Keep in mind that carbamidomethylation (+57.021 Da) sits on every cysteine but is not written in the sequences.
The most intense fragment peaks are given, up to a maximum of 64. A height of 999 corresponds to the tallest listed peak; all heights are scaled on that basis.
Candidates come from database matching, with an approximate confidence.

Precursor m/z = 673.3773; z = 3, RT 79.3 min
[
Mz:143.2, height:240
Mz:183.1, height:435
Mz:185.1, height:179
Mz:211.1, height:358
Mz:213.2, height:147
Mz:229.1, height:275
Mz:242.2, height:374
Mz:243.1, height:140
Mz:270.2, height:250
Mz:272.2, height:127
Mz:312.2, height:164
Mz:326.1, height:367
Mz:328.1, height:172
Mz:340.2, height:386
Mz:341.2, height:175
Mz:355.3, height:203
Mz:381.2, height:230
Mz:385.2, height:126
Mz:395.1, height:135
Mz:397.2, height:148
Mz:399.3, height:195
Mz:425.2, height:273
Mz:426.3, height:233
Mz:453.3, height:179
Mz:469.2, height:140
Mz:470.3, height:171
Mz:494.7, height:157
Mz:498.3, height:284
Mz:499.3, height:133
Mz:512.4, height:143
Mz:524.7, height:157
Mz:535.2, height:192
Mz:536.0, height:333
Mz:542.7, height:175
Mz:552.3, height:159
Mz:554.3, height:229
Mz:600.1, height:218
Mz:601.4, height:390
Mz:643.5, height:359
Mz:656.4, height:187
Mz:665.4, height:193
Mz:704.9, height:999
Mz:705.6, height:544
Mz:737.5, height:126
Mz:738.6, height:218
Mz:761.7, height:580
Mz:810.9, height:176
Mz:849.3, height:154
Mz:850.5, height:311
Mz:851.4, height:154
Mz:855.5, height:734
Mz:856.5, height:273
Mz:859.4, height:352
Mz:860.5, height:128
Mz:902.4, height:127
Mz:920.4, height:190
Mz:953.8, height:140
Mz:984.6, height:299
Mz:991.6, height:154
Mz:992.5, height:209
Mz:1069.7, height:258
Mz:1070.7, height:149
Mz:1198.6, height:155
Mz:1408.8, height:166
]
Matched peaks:
ion	m/z
y(7)	601.4
y(9)	859.4
y(11)	1069.7
y(11)²⁺	535.2
y(14)²⁺	705.6
y(16)²⁺	810.9
b(2)	213.2
b(3)	270.2
b(7)	737.5
b(8)	850.5
b(4)-NH3	381.2
b(17)-H2O²⁺	855.5
a(2)	185.1
a(3)	242.2
b(8) iso1	851.4
y(9) iso1	860.5
y(11) iso1	1070.7
ID: IVGQPLEIVPLEEPAAASGK
Assignment confidence: 90%
Modified residues: none
Chemical formula: C91H152N22O29
Calculated mass: 2017.1096 Da
Precursor error: +0.3 ppm
Matched intensity: 30%
Protein's organism: Methylorubrum extorquens
Measured neutral mass: 2017.110 Da
Order not fixed by the main ion series: I1-V2, P5-L6, P10-L11, P14-K20

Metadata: Species sampled: Methylorubrum extorquens PA1. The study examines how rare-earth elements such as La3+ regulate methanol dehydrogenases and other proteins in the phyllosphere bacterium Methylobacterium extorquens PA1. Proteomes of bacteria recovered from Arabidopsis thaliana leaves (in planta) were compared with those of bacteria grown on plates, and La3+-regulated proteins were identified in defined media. The sample: strain: PA1; material: bacterial cells. Peptides were produced with trypsin as the protease. MS instrument: Orbitrap Fusion | fragmentation: HCD. Fragment masses are of low resolution, good to about 0.5 m/z.